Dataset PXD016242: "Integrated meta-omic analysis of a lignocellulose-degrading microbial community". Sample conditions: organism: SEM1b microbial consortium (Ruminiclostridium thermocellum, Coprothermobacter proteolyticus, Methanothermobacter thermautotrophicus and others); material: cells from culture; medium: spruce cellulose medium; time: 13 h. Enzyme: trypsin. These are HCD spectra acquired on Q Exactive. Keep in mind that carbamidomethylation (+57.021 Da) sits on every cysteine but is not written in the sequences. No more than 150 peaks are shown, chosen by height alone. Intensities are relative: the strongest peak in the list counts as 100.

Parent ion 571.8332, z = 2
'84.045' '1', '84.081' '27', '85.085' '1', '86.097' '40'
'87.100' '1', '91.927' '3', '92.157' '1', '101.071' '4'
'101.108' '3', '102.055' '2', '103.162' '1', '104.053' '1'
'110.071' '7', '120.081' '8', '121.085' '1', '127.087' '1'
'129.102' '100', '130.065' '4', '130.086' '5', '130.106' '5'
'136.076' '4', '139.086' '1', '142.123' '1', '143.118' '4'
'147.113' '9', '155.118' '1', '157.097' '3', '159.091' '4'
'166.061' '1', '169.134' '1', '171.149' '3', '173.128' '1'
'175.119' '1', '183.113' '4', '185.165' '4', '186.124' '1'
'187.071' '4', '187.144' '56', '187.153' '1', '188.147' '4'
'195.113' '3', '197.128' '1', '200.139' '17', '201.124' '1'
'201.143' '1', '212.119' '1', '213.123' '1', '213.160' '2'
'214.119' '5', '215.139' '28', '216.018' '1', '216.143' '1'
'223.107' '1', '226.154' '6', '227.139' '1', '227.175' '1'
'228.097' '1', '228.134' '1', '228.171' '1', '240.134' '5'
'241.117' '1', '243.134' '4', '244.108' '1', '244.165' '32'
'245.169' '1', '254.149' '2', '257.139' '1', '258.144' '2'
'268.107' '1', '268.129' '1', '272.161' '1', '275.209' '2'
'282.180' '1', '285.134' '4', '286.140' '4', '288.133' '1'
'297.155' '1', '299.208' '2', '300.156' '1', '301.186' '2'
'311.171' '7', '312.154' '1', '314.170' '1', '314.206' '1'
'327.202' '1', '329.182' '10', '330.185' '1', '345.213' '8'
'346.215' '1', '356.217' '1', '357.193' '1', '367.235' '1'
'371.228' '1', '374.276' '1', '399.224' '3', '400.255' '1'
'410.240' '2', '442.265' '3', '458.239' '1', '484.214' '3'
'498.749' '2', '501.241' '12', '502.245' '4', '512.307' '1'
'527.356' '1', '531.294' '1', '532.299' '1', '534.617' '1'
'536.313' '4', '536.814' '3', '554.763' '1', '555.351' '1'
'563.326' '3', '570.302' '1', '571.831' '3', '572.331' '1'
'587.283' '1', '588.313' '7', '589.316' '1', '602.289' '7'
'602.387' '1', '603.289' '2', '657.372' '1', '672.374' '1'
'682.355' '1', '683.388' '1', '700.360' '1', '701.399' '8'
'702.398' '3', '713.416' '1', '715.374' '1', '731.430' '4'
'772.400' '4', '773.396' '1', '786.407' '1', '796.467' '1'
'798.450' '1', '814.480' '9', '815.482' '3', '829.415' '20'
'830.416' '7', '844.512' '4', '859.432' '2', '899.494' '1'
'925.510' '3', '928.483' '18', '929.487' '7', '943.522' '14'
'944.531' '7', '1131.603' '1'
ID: AKELLGWTPK [99%]
Modifications: none
Error: +2.0 ppm
Intensity explained: 53%
From protein: NAD-dependent epimerase/dehydratase (Cthe_2220, A3DHJ3)
Protein positions: 285-294
Taxon: Acetivibrio thermocellus
Observed mass: 1141.652 Da
Residues whose order the peaks leave open: none
Matched peaks:
y1	147.113
y2	244.165
y3	345.213
y4	531.294
y5	588.313
y6	701.399
y7	814.480
y8	943.522
y9^2	536.313
b2	200.139
b3	329.182
b4	442.265
b5	555.351
b7	798.450
b8	899.494
y1-H2O	129.102
y1-NH3	130.086
y2-H2O	226.154
y2-NH3	227.139
y3-H2O	327.202
y6-H2O	683.388
y7-H2O	796.467
y8-H2O	925.510
b2-NH3	183.113
b3-H2O	311.171
b3-NH3	312.154
a3	301.186
a5	527.356
precursor^2	571.831
int(ELL)	356.217
int(LGW)	357.193
int(KEL)	371.228
int(LGWT)	458.239
imm(E-H2O)	84.045
imm(K-NH3)	84.081
imm(L/I)	86.097
imm(K)	101.108
imm(E)	102.055
imm(W)	159.091
imm(K-NH3)+i	85.085
imm(L/I)+i	87.100
y1-H2O+i	130.106
b2+i	201.143
y2+i	245.169
b3+i	330.185
y3+i	346.215
y9^2+i	536.814
precursor^2+i	572.331
y5+i	589.316
y6+i	702.398
y7+i	815.482
y8+i	944.531